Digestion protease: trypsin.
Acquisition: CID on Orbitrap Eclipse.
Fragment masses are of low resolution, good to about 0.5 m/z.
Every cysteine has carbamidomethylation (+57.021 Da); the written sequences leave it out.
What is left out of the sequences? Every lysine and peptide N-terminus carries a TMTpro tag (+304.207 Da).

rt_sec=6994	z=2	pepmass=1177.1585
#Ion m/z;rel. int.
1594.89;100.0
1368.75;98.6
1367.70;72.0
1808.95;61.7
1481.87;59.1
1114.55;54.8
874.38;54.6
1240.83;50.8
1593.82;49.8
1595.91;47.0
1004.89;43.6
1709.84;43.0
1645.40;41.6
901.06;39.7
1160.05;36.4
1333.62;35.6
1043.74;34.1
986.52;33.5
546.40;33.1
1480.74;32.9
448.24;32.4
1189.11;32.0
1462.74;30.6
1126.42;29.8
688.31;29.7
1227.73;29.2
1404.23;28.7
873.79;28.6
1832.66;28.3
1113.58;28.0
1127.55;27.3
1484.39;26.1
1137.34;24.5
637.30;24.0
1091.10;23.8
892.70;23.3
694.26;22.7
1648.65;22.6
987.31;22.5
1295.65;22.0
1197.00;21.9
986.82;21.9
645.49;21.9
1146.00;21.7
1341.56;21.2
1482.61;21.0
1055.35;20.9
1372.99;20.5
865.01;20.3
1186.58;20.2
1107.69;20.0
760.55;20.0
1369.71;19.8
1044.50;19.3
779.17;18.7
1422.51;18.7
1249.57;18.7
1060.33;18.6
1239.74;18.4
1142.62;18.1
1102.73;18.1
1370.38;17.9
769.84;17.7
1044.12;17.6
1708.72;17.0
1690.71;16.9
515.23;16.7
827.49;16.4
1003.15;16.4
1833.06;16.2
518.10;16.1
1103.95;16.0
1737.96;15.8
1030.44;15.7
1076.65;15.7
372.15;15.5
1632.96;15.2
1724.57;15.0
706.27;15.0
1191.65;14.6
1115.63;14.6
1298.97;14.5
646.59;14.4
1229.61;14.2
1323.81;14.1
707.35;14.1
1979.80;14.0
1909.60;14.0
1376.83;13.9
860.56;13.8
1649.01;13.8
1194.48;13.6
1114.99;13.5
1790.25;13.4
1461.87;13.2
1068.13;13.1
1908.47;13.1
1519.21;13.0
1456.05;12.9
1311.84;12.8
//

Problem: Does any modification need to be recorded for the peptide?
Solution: The answer is no.

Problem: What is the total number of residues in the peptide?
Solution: The peptide has 20 residues.

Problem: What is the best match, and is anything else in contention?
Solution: AAVVDLLGALAYGELAAFER
Confidence in the match: almost certain, 99%
Could also be: none in contention

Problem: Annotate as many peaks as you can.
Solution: 706.27 [y6] | 1055.35 [y9] | 1126.42 [y10] | 1239.74 [y11] | 1367.70 [y13] | 1480.74 [y14] | 1593.82 [y15] | 1708.72 [y16] | 546.40 [b3] | 645.49 [b4] | 760.55 [b5] | 986.52 [b7] | 1043.74 [b8] | 1114.55 [b9] | 1227.73 [b10] | 1461.87 [b12] | 688.31 [y6-H2O]

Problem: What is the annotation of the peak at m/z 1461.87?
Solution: m/z 1461.87 represents b12, namely the first 12 residues (AAVVDLLGALAY), charge 1+.

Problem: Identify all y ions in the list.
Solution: y6, y9, y10, y11, y13, y14, y15 and y16.

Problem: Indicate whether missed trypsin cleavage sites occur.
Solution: No missed cleavages.

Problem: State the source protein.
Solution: Ferritin-like domain-containing protein (KY5_5275, A0A291QFQ9), residues 63 to 82 (other genes whose proteins hold it: 1).